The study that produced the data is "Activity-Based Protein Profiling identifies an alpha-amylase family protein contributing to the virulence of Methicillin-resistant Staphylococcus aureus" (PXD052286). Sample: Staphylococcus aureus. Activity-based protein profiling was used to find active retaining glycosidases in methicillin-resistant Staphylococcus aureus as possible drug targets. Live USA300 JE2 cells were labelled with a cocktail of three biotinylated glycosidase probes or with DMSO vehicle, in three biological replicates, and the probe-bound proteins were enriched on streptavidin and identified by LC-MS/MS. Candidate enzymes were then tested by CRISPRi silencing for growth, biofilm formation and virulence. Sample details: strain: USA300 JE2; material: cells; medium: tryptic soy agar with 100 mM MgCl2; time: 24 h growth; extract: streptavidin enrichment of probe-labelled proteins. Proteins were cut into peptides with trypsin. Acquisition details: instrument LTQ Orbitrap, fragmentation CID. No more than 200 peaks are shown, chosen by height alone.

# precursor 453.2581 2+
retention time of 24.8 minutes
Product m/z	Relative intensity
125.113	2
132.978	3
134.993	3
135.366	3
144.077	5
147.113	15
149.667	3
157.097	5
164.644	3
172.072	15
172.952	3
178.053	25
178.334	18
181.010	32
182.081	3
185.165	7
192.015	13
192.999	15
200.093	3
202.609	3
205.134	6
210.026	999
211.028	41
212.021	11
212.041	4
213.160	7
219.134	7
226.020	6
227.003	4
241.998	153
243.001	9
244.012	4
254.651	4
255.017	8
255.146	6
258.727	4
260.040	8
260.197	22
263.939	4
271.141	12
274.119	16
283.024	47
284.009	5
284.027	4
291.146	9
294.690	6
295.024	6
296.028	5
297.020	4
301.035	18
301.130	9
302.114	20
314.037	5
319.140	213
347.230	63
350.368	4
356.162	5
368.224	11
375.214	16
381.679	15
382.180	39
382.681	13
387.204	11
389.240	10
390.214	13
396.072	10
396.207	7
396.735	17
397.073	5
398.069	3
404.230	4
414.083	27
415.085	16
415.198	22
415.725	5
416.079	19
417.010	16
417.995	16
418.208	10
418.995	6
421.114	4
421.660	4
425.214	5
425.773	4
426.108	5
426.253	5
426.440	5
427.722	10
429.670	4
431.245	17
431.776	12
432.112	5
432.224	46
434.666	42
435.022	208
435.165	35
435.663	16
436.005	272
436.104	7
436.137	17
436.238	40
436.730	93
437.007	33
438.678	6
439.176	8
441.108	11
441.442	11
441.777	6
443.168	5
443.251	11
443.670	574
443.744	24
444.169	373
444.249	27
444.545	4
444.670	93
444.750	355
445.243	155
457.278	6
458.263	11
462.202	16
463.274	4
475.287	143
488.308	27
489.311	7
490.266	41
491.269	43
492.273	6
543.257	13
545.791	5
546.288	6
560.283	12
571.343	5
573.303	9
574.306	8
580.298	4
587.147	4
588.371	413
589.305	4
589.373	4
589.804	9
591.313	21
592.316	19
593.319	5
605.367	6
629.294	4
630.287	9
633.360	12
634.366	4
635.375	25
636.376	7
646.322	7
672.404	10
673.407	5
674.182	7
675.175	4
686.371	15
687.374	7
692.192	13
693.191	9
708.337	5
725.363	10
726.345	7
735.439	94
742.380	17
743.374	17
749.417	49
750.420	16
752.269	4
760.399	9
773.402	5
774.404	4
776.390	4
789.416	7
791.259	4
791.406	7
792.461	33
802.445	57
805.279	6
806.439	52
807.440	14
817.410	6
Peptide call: VGNFVEIK
Match probability: 90%
Modifications: none; Calculated monoisotopic mass: 904.5018 Da; Precursor mass error: -0.2 ppm; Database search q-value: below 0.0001; Precursor neutral mass: 904.502 Da; Stretches of unproven order: none
Ion assignments: y1 147.113; y2 260.197; y3 389.240; y4 488.308; y5 635.375; y6 749.417; y6++ 375.214; y7 806.439; b2 157.097; b3 271.141; b4 418.208; b6 646.322; y7-NH3 789.416; b6-NH3 629.294; b7-NH3 742.380; a4 390.214; prec-H2O++ 444.249; y4 iso1 489.311; y5 iso1 636.376; y6 iso1 750.420; y7 iso1 807.440